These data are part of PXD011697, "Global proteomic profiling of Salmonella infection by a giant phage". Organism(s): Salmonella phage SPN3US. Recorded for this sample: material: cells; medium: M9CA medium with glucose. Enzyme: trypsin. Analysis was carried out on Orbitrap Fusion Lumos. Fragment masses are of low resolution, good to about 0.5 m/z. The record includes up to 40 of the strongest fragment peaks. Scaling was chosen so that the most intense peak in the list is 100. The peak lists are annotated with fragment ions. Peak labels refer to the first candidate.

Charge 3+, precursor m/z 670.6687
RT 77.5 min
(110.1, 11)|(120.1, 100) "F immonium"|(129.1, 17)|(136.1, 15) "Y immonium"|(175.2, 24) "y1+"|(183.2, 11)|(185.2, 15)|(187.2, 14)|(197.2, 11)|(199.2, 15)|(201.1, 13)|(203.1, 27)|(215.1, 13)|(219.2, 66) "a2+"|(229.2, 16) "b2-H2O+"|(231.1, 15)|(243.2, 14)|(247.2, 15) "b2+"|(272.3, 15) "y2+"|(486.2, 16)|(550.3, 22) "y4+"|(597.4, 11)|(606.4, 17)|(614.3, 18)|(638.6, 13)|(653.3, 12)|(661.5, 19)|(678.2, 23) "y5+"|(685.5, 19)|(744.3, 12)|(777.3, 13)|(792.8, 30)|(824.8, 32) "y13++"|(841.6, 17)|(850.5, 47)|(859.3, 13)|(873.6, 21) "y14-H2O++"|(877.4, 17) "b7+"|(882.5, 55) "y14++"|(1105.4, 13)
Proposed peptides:
1) FVDYRPVLDNLQM[Oxidation]MPR - tentative
2) FVDYRPVLDNLQMM[Oxidation]PR - tentative
Source protein: Lipoprotein (SPN3US_0159, G5DEQ2); Residues: 49-64; Taxon: Salmonella phage; Observed mass: 2008.984 Da